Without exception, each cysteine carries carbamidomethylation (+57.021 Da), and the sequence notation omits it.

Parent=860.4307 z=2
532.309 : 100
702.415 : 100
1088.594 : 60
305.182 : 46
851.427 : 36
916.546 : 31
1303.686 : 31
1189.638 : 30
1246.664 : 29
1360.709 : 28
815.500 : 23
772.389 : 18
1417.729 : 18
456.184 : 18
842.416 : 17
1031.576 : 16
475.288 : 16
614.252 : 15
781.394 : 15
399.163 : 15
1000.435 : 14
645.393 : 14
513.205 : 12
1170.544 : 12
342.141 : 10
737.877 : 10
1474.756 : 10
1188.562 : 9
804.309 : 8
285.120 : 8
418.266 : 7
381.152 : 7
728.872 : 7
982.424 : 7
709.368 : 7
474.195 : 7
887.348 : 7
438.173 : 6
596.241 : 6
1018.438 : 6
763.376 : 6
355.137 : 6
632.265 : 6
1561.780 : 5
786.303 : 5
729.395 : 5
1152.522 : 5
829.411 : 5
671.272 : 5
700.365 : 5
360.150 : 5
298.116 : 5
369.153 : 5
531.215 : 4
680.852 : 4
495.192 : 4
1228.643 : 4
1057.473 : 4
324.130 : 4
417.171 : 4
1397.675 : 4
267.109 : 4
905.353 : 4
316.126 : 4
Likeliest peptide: GTSGGGGGTGDTIGIGGIGTK, almost certain
Modified residues: none
Formula: C69H118N22O29
Mass error: +1.9 ppm
Share of listed intensity explained: 89%
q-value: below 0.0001
Protein match: FHA domain/TonB domain protein (MXAN_4867, Q1D2U8)
Measured neutral mass: 1718.847 Da
Peak identities: b4-H2O at 285.12 | y3 at 305.18 | b5-H2O at 342.14 | b5 at 360.15 | b6-H2O at 399.16 | b6 at 417.17 | y4 at 418.27 | b7-H2O at 456.18 | b7 at 474.20 | y5 at 475.29 | b8-H2O at 513.21 | b8 at 531.22 | y6 at 532.31 | b9-H2O at 614.25 | b9 at 632.27 | y7 at 645.39 | b10-H2O at 671.27 | y16++ at 680.85 | y17-H2O++ at 700.37 | y8 at 702.42 | y17++ at 709.37 | y18-H2O++ at 728.87 | y18++ at 737.88 | y19-H2O++ at 772.39 | y19++ at 781.39 | b11-H2O at 786.30 | b11 at 804.31 | y9 at 815.50 | prec-H2O++ at 851.43 | b12-H2O at 887.35 | b12 at 905.35 | y10 at 916.55 | b13-H2O at 1000.44 | b13 at 1018.44 | y11 at 1031.58 | y12 at 1088.59 | b15-H2O at 1170.54 | y13 at 1189.64 | y14-H2O at 1228.64 | y14 at 1246.66 | y15 at 1303.69 | y16 at 1360.71 | b18-H2O at 1397.68 | y17 at 1417.73 | y18 at 1474.76 | y19 at 1561.78

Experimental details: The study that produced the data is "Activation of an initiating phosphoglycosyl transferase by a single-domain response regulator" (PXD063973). Sample: Myxococcus xanthus DK 1622. Sample conditions: strain: DK1622 background; material: cells. The proteins had been digested by trypsin. Fragment spectra were generated by HCD and measured on Orbitrap Exploris 480.